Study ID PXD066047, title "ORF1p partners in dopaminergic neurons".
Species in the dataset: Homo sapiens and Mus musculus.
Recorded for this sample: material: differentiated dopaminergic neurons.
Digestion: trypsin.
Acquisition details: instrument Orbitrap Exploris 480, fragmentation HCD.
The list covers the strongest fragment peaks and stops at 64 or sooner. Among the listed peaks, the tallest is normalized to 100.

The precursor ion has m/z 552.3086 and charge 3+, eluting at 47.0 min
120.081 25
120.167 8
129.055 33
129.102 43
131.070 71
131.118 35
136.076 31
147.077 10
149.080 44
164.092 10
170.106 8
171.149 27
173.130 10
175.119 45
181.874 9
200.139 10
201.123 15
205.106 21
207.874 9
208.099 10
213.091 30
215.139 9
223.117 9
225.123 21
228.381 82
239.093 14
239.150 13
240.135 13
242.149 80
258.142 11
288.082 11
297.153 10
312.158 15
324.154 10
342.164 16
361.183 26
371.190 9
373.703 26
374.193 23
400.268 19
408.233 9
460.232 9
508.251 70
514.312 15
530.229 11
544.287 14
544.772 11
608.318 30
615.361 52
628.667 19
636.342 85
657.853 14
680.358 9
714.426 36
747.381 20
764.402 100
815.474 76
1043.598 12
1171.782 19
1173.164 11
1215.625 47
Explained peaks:
242.149 b2
815.474 y7
615.361 y5
1215.625 y11
175.119 y1
714.426 y6
608.318 y11 2+
225.123 b2-NH3
400.268 y3
514.312 y4
657.853 y12 2+
1043.598 y9
288.082 int(GDD)
408.233 y7 2+
371.190 int(VVGD)
Call: IQVVGDDLTVTNPKR 0.99
Mods: none
Molecular formula: C71H123N21O24
Calculated mass: 1653.9050 Da
Stretches of unproven order: I1-Q2, G5-D6, D7-L8, P13-K14